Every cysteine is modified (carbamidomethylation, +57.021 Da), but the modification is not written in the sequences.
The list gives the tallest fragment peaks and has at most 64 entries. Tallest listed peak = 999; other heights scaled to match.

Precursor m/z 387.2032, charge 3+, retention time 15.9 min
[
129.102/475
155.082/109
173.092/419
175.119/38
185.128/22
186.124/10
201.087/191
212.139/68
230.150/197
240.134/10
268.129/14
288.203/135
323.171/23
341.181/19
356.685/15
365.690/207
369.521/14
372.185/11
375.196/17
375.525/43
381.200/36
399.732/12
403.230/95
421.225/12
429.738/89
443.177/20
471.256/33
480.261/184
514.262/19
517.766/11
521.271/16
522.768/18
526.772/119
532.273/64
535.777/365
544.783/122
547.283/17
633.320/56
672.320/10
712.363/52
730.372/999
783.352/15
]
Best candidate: AETKPTEDLR, probability 0.99
PTMs: none
Error: -0.3 ppm
Share of listed intensity explained: 78%
Bond coverage: 9 of 9
Explained peaks: 730.372: y6 | 173.092: a2 | 535.777: y9-H2O(2+) | 365.690: y6(2+) | 230.150: internal-TK | 201.087: b2 | 480.261: y8(2+) | 288.203: y2 | 544.783: y9(2+) | 403.230: y3 | 429.738: y7(2+) | 212.139: internal-TK-H2O | 532.273: y4 | 633.320: y5 | 712.363: y6-H2O | 175.119: y1 | 381.200: parent-H2O(3+) | 471.256: y8-H2O(2+) | 443.177: internal-PTED | 514.262: y4-H2O | 356.685: y6-H2O(2+) | 421.225: y7-NH3(2+)

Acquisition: Sample conditions: run type: standard. MS2 fragmentation method: HCD. No biological sample was used; the peptides were synthesised.